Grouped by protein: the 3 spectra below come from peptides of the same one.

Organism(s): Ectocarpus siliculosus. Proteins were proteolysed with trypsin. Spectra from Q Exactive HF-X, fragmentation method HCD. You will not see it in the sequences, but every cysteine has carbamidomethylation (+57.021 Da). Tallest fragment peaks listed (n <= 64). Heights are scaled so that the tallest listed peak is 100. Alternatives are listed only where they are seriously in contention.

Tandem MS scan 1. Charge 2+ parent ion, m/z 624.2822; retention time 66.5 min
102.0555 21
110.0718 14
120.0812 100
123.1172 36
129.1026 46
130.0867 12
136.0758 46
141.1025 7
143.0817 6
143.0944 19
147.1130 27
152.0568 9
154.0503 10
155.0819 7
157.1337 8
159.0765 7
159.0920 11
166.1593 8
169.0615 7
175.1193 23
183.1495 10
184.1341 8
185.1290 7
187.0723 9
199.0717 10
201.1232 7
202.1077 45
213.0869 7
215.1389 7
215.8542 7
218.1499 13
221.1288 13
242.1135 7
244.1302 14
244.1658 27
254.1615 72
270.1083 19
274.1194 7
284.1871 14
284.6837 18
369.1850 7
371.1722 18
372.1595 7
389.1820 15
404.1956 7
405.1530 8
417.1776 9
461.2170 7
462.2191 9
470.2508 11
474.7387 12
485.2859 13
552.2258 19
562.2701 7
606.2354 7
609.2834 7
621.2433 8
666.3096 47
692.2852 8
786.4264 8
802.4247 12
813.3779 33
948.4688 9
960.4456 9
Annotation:
ion	m/z
a1	102.0555
immonium F	120.0812
y1-H2O	129.1026
y1-NH3	130.0867
y1	147.1130
a2	159.0765
b2-H2O	169.0615
b2	187.0723
y2-NH3	201.1232
y2	218.1499
b3-H2O	270.1083
b4-H2O	417.1776
y4	462.2191
y5	609.2834
y6	666.3096
y7	813.3779
y8	960.4456
Assignment: EGTFFGFDEAK
Confidence: secure

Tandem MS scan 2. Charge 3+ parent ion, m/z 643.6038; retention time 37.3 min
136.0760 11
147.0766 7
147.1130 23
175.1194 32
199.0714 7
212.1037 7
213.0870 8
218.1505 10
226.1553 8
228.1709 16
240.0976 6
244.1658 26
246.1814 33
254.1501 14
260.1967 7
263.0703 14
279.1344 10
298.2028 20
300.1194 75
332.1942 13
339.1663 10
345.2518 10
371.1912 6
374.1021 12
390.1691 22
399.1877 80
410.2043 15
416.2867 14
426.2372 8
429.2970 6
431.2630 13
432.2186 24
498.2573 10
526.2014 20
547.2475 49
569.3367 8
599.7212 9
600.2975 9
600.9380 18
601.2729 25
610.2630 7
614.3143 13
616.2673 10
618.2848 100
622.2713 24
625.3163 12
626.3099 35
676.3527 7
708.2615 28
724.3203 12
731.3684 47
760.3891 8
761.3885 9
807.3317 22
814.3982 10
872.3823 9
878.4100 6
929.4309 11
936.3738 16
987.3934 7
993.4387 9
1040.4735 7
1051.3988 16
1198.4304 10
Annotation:
ion	m/z
a2	147.0766
y1	175.1194
y3	432.2186
b9 2+	526.2014
y4	547.2475
b10 2+	599.7212
y5	618.2848
precursor-CH4SO 3+	622.2713
b6	708.2615
y6	731.3684
b7	807.3317
y7	878.4100
y8-CH4SO	929.4309
b8	936.3738
y8	993.4387
b9	1051.3988
b10	1198.4304
Assignment: SSDRM[Oxidation]DVEDM[Oxidation]LADQER
Confidence: secure

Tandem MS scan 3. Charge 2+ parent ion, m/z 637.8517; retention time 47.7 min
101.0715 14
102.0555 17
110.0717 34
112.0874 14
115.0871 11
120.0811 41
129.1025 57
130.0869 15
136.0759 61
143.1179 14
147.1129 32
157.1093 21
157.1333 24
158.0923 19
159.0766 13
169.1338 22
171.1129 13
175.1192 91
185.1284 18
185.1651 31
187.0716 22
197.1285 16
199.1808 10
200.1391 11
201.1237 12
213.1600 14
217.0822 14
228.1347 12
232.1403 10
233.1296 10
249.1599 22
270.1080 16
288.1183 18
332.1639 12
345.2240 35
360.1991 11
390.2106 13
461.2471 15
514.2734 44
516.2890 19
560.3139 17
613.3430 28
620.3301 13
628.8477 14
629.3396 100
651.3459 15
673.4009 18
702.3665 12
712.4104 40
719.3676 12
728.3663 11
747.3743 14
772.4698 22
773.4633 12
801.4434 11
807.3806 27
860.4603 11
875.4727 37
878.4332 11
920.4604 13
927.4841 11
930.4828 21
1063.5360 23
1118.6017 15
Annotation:
ion	m/z
immonium E	102.0555
immonium R-NH3	112.0874
immonium F	120.0811
y1-H2O	157.1093
y1-NH3	158.0923
y1	175.1192
y3	345.2240
precursor-H2O 2+	628.8477
precursor-NH3 2+	629.3396
b6	702.3665
b7	801.4434
b8	930.4828
y10	1118.6017
Assignment: RNFGNIVEGLR
Confidence: secure

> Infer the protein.
All0748 (Esi_0100_0070, D8LCB7).

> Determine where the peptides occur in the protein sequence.
EGTFFGFDEAK (262-272), RNFGNIVEGLR (273-283), SSDRMDVEDMLADQER (285-300).

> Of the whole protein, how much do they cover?
12% of the sequence (38 out of 323 residues).